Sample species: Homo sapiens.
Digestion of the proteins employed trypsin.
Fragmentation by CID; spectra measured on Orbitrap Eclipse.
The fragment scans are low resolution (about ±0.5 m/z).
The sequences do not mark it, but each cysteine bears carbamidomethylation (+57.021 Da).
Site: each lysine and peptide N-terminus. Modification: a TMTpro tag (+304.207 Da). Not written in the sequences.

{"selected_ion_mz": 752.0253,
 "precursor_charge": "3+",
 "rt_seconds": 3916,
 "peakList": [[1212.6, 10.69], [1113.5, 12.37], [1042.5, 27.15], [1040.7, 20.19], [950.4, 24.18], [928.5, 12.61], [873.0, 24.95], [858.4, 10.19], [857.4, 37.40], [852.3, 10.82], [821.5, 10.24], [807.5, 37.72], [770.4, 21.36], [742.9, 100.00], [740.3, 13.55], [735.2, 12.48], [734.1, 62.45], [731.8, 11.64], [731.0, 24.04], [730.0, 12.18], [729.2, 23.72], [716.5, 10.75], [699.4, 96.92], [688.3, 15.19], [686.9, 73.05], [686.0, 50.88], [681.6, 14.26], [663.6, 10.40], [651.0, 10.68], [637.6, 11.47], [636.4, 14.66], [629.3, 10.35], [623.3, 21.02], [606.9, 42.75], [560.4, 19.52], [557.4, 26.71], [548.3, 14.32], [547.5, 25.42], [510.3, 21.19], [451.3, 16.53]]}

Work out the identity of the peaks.
510.3 -> y4 | 606.9 -> b8^2+ | 623.3 -> y5 | 699.4 -> b10^2+ | 734.1 -> b11-H2O^2+ | 742.9 -> b11^2+ | 770.4 -> y6 | 807.5 -> b12-H2O^2+ | 857.4 -> y7 | 858.4 -> y7 isotope | 873.0 -> b13^2+ | 928.5 -> y8 | 950.4 -> b6 | 1040.7 -> b16^2+ | 1042.5 -> y9 | 1113.5 -> b7 | 1212.6 -> b8

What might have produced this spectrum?
* GEENTDYVNASFIDGYR - confident

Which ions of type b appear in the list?
b6, b7, b8, b10, b11, b13 and b16.

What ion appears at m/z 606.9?
Ion: b8^2+. m/z: 606.9. Corresponds to the first 8 residues (GEENTDYV), charge 2+.